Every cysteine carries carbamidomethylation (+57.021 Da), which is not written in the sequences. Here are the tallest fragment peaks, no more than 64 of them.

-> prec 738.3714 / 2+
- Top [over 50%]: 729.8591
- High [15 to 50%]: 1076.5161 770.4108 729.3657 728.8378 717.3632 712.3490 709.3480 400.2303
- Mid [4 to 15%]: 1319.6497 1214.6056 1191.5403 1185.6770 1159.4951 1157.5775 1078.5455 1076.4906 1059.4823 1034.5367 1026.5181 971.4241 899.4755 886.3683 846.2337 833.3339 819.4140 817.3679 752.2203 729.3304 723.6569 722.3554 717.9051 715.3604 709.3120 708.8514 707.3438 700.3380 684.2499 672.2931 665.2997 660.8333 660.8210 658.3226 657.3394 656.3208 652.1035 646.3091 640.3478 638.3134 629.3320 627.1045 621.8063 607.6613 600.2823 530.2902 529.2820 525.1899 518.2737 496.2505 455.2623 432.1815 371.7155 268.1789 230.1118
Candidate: RKDQEIQQMSGR [very strong]
Mods: none
Monoisotopic mass: 1474.7311 Da
Precursor error: -1.9 ppm
Backbone bonds with an ion: 7 of 11
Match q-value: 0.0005
Order not shown by the fragments: Q4-E5, S10-R12
Fragment annotation: 819.4140 [y7] | 1076.5161 [y9] | 1191.5403 [y10] | 1319.6497 [y11] | 400.2303 [b3] | 657.3394 [b5] | 770.4108 [b6] | 1026.5181 [b8] | 1157.5775 [b9] | 1059.4823 [y9-NH3] | 268.1789 [b2-NH3] | 629.3320 [a5] | 729.3657 [parent-H2O 2+] | 729.8591 [parent-NH3 2+]

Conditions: Taxon: Adineta vaga. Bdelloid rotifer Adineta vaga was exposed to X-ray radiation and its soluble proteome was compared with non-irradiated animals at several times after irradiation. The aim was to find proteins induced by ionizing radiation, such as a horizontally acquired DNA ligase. Sample details: material: whole animal soluble protein extract. Enzyme used for proteolysis: trypsin. MS used: timsTOF Pro.